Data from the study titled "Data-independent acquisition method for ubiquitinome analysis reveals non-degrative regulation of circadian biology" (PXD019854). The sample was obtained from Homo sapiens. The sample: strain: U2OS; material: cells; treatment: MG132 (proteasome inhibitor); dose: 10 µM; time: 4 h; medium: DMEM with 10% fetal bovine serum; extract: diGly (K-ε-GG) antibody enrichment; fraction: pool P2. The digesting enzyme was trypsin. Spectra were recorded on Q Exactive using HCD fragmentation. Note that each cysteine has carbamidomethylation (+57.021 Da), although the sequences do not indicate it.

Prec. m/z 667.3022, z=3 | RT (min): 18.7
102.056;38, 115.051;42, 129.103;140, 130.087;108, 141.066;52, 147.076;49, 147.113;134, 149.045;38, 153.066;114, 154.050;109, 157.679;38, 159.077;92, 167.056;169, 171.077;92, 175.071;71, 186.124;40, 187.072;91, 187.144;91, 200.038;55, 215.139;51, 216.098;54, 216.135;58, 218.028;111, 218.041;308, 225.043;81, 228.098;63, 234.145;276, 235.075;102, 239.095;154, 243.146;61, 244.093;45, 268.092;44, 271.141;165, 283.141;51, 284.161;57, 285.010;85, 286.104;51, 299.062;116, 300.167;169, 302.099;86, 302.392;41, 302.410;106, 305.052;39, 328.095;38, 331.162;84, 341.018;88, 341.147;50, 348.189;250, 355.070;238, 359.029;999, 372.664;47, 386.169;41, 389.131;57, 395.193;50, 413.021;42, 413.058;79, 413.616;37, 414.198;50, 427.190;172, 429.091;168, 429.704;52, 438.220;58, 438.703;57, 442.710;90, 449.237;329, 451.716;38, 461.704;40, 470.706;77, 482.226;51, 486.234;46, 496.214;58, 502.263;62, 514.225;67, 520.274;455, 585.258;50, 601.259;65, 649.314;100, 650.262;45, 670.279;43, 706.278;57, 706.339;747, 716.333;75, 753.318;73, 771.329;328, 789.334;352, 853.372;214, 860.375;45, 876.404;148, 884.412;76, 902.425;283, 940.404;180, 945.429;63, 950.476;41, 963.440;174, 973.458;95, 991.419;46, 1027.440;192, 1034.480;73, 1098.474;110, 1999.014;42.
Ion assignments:
imm. E: 102.056
y1-H2O: 129.103
y1-NH3: 130.087
AS-H2O internal: 141.066
SS-CO internal: 147.076
y1: 147.113
AS internal: 159.077
SS internal: 175.071
GE internal: 187.072
TL-CO internal: 187.144
TL internal: 215.139
TN internal: 216.098
y2-H2O: 216.135
y2: 234.145
SM[Oxidation] internal: 235.075
b2-NH3: 283.141
b2: 300.167
GED internal: 302.099
y3-NH3: 331.162
y3: 348.189
b7-H2O 2+: 386.169
GEDS internal: 389.131
y8-CH4SO 2+: 395.193
y8 2+: 427.190
b8-H2O 2+: 442.710
y4: 449.237
b8 2+: 451.716
y9-H2O 2+: 461.704
y9 2+: 470.706
y10-CH4SO 2+: 482.226
b4: 486.234
y5-H2O: 502.263
y10 2+: 514.225
y5: 520.274
b5: 601.259
y6: 649.314
b6-H2O: 670.279
y7: 706.339
b7-H2O: 771.329
b7: 789.334
y8: 853.372
y9-CH4SO: 876.404
b8-H2O: 884.412
b8: 902.425
y9: 940.404
y10-CH4SO: 963.440
b9: 973.458
y10: 1027.440
y11-CH4SO: 1034.480
y11: 1098.474
Assignment: GK[GG]GEDSTLASSM[Oxidation]GEATNSK
Estimated confidence: 99%
Alternative assignments: nothing close
PTMs: a diglycine remnant of ubiquitin on K2 and oxidation on M12
Chemical formula: C77H130N24O36S
Monoisotopic mass: 1998.8800 Da
Share of listed intensity explained: 59%
Bond coverage: 15 of 18
Taxon: Homo sapiens
Neutral mass: 1998.885 Da